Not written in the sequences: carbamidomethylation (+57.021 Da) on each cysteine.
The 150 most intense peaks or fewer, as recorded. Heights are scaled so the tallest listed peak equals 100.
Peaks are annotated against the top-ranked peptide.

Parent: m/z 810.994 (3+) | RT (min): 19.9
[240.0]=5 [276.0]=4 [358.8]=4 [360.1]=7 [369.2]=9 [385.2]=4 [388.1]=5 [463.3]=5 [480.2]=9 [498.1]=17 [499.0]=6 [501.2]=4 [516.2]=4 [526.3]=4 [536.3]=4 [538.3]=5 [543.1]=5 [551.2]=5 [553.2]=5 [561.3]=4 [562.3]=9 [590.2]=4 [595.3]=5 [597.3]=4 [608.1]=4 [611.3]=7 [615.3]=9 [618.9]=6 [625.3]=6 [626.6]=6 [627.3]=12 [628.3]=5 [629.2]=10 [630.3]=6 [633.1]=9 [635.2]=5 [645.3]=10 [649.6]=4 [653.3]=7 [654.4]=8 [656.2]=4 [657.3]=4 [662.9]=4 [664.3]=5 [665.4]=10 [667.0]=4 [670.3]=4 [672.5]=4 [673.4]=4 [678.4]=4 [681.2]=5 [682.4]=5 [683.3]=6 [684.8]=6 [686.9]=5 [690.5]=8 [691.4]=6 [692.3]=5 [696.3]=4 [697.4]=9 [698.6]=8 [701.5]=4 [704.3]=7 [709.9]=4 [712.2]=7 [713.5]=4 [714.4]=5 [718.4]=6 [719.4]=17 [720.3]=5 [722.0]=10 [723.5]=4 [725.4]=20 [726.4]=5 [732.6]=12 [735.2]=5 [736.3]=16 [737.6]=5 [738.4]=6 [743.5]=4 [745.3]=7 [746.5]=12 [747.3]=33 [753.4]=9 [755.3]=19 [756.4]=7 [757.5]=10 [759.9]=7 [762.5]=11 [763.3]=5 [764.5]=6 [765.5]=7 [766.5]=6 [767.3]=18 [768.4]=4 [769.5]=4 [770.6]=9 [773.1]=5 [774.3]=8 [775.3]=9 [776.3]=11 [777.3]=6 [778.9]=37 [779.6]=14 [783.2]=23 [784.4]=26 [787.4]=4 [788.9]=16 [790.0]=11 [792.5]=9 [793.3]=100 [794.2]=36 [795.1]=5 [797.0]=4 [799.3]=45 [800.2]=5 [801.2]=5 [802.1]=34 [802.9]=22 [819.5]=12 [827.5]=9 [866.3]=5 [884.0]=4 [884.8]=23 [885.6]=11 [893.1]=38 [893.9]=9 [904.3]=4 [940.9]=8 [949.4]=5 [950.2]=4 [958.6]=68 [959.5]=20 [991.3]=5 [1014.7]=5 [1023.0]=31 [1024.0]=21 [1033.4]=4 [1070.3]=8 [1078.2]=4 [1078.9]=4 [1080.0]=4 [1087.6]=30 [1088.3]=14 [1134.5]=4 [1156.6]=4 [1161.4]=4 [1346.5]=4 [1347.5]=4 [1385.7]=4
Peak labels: 369.2 b3-18 or y9-18^3+ | 562.3 y9^2+ | 629.2 b5-18 | 645.3 y5-17 | 719.4 y6 or b11^2+ | 725.4 y17^3+ | 746.5 y12-18^2+ | 755.3 y12^2+ | 776.3 b6-18 | 783.2 b12^2+ | 819.5 y13^2+ | 866.3 y7 | 893.1 y14^2+ | 940.9 b15-18^2+ | 958.6 y15^2+ | 1023.0 y16^2+ | 1087.6 y17^2+
Peptide matches:
1) EQEEMM[Oxidation]QEQEEKM[Oxidation]GEQEEK: 75%
2) EQEEM[Oxidation]MQEQEEKM[Oxidation]GEQEEK: 20%
Positional isomers that this scan does not fully resolve.
Measured neutral mass: 2429.960 Da

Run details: Conditions of this sample: run type: standard; material: synthetic tryptic peptide pool. Mass spectrometer Orbitrap Fusion ETD, fragmentation CID. Fragment tolerance: 0.5 m/z. Material: synthetic peptides.